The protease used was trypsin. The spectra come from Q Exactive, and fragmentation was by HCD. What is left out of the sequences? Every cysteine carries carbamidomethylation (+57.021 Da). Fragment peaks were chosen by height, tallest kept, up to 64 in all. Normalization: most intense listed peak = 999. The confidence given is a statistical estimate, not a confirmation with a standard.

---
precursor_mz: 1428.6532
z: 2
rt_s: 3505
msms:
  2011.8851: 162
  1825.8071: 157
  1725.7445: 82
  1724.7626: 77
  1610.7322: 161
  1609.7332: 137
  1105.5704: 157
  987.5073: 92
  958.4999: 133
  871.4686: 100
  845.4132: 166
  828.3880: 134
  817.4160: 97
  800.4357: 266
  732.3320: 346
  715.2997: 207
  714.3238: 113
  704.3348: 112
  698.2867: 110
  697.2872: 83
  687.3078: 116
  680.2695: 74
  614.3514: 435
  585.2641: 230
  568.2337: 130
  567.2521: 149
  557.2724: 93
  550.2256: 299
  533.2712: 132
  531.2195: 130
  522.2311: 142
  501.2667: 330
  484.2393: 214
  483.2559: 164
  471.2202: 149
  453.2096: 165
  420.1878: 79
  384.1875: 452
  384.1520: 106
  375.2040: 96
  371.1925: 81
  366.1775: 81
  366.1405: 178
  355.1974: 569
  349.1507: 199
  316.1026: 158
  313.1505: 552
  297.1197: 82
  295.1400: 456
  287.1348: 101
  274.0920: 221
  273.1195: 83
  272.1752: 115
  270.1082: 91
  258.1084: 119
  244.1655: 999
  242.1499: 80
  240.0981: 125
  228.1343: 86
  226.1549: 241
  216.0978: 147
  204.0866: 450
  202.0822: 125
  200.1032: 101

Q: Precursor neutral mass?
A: A neutral mass of 2855.292 Da follows from (m/z − 1.00728) × 2.

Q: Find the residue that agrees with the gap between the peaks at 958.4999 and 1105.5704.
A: For a gap of 147.0705, the match is phenylalanine (F), with residue mass 147.0684.

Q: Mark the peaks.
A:
internal-QA 200.10
internal-SN 202.08
internal-SQ 216.10
y2-H2O 226.15
internal-QE-H2O 240.10
internal-IQ 242.15
y2 244.17
internal-QE 258.11
internal-ASN 273.12
internal-SQA 287.13
b3-H2O 295.14
b3 313.15
internal-SNF 349.15
y3-H2O 355.20
b4-H2O 366.18
internal-IQE 371.19
internal-NFL 375.20
b4 384.19
internal-ASNF 420.19
b5-H2O 453.21
b5 471.22
y4-H2O 483.26
y4-NH3 484.24
y4 501.27
a6 557.27
b6-H2O 567.25
b6-NH3 568.23
b6 585.26
y5 614.35
a7 704.33
b7-H2O 714.32
b7-NH3 715.30
b7 732.33
y6 800.44
a8 817.42
b8-NH3 828.39
b8 845.41
y7 871.47
y8 958.50
y9 1105.57
y14 1609.73
y14 iso1 1610.73
y15 1724.76
y16 1825.81
y17 2011.89

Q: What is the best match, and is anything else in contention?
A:
#1 PSQASNFLWTDGSNMDFSAWIQEPK - 95%

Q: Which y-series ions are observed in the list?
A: y2, y4, y5, y6, y7, y8, y9, y14, y15, y16 and y17.

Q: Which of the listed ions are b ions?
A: b3, b4, b5, b6, b7 and b8.

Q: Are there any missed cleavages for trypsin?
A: It has none.